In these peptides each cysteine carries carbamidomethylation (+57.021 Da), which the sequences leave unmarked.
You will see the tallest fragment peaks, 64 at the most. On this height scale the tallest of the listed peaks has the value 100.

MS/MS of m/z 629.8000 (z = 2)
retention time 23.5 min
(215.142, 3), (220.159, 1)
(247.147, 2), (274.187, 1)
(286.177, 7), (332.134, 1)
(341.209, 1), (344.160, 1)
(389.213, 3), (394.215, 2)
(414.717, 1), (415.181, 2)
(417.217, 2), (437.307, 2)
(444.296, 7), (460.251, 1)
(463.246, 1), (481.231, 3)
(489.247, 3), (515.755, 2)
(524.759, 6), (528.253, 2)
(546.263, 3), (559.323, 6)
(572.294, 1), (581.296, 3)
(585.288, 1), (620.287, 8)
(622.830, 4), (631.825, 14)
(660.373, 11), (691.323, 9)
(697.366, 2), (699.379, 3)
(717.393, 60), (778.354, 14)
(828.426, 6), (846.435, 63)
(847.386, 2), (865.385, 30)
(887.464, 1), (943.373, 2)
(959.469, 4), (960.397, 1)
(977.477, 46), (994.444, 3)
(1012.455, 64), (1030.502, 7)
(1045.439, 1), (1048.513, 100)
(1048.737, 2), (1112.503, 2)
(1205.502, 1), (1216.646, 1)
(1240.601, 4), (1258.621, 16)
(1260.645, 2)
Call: FVFSSACAVDR
Match confidence: 0.99
Mods: only the fixed ones
Mass error: +3.4 ppm
Matched intensity: 25%
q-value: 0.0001
Precursor neutral mass: 1257.585 Da
Residues whose order the peaks leave open: F1-V2, V9-R11
Explained peaks:
* 389.213 = y3
* 460.251 = y4
* 620.287 = y5
* 691.323 = y6
* 778.354 = y7
* 865.385 = y8
* 1012.455 = y9
* 247.147 = b2
* 394.215 = b3
* 847.386 = y8-H2O
* 994.444 = y9-H2O

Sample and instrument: This sample is of Phytophthora nicotianae origin. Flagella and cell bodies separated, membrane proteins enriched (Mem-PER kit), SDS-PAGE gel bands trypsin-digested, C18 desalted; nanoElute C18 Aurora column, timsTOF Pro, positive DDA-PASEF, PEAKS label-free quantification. Sample details: material: zoospore flagella membrane fraction; time: zoospore stage; medium: V8 liquid medium, then 2% water agar for 7 days, zoospores released in water; extract: membrane-enriched (Mem-PER), SDS-PAGE gel band in-gel tryptic digest. Enzymatic digestion was performed using trypsin. MS instrument: timsTOF Pro.